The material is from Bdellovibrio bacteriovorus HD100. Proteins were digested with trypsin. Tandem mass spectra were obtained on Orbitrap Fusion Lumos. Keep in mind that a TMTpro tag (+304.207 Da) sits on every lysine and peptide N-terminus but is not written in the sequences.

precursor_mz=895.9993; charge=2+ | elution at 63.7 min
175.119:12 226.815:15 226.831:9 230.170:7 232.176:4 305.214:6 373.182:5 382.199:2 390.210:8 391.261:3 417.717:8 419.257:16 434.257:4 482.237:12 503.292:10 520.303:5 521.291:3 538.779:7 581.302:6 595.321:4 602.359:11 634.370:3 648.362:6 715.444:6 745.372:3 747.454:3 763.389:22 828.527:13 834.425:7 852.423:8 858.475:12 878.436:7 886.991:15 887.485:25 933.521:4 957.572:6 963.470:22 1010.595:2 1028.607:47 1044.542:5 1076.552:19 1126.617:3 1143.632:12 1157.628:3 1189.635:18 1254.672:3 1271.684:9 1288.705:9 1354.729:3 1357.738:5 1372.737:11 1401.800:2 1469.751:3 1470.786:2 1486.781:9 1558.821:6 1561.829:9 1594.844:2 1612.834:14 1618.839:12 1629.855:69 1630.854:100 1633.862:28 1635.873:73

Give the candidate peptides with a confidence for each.
NTQDAELIVISQR [firm, 99%]

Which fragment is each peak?
175.119 (y1); 305.214 (whole tag); 373.182 (y3-NH3); 390.210 (y3); 391.261 (a1); 419.257 (b1); 503.292 (y4); 520.303 (b2); 602.359 (y5); 648.362 (b3); 715.444 (y6); 745.372 (b4-H2O); 763.389 (b4); 828.527 (y7); 834.425 (b5); 886.991 (p-H2O 2+); 887.485 (p-NH3 2+); 957.572 (y8); 963.470 (b6); 1010.595 (y9-H2O); 1028.607 (y9); 1076.552 (b7); 1126.617 (y10-NH3); 1143.632 (y10); 1189.635 (b8); 1254.672 (y11-NH3); 1271.684 (y11); 1288.705 (b9); 1354.729 (y12-H2O); 1372.737 (y12); 1401.800 (b10)

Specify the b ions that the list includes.
b1, b2, b3, b4, b5, b6, b7, b8, b9 and b10.

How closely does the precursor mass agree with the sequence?
From the calculated m/z, 896.0002, an error of -1.0 ppm follows.

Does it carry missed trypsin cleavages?
The peptide contains none.

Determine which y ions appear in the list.
y1, y3, y4, y5, y6, y7, y8, y9, y10, y11 and y12.